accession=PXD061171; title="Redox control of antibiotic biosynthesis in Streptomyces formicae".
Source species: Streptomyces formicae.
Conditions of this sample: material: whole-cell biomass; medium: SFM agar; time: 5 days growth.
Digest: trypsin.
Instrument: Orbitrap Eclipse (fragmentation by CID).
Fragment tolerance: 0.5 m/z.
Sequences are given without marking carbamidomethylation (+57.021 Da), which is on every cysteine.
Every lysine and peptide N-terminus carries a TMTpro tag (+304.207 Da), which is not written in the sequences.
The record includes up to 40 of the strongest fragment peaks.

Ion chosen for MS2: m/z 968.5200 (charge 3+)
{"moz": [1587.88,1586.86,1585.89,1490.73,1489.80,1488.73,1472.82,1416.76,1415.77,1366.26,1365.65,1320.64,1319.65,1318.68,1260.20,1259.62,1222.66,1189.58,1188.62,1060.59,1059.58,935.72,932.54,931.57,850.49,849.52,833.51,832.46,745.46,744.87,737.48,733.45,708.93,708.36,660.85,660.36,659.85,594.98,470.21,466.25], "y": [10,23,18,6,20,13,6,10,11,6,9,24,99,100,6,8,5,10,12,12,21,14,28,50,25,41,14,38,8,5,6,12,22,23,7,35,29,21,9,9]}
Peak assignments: 849.52 is y7, 1318.68 is y12, 659.85 is y12++, 1488.73 is y14, 744.87 is y14++, 733.45 is b4, 832.46 is b5, 931.57 is b6, 466.25 is b6++, 1059.58 is b7, 1188.62 is b8, 594.98 is b8++, 1415.77 is b10, 1472.82 is b11, 1585.89 is b12, 1259.62 is b21++, 1365.65 is b23++, 708.36 is b10++ or y13-NH3++, 833.51 is b5 13C, 850.49 is y7 13C, 932.54 is b6 13C, 1060.59 is b7 13C, 1189.58 is b8 13C, 1319.65 is y12 13C, 1416.76 is b10 13C
Candidate peptides:
1. LADEVVQEQVGLPGAEDPEHVVLR (confidence 99%)
Mods: only the fixed ones | Formula: C121[13C]7H208N32[15N]2O42 | Theoretical neutral mass: 2902.5361 Da | Error: +0.7 ppm | Explained intensity: 76% | Bond coverage: 11 of 23 | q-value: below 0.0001 | Neutral mass: 2902.538 Da